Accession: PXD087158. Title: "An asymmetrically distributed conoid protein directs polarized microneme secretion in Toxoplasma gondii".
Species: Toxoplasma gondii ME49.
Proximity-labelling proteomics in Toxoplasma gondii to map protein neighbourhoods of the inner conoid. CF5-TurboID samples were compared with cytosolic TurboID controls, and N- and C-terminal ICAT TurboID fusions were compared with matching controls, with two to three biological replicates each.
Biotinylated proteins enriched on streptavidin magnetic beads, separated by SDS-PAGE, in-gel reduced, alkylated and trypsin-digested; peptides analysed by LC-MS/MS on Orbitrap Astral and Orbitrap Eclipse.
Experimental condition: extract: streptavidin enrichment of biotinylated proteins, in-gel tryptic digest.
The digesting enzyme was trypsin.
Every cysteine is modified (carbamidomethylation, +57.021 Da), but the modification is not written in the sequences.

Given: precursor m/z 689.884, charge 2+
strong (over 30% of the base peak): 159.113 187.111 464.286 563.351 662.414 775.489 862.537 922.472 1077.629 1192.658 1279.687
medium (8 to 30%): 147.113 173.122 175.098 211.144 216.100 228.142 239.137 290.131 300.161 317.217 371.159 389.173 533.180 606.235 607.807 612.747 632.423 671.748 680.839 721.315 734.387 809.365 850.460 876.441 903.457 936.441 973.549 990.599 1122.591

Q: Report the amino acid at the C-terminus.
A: Lysine, symbol K.

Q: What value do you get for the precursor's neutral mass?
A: Evaluating 2 × (m/z − 1.00728) gives 1377.753 Da.

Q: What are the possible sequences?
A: VSDSQSIVVFGLK - 99%

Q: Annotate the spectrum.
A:
y8	862.537
y6	662.414
a2	159.113
y11	1192.658
b2	187.111
y4	464.286
y12	1279.687
y5	563.351
y10	1077.629
y9	990.599
y3	317.217
y1	147.113
b4	389.173
b4-H2O	371.159

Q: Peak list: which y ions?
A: y1, y3, y4, y5, y6, y8, y9, y10, y11 and y12.

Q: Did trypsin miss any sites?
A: Count: 0.

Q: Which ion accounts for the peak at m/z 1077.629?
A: m/z 1077.629 is due to y10, that is, the last 10 residues (SQSIVVFGLK), charge 1+.

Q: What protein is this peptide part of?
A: 40S ribosomal protein S24 (RPS24, A0A125YKH0), residues 184 to 196.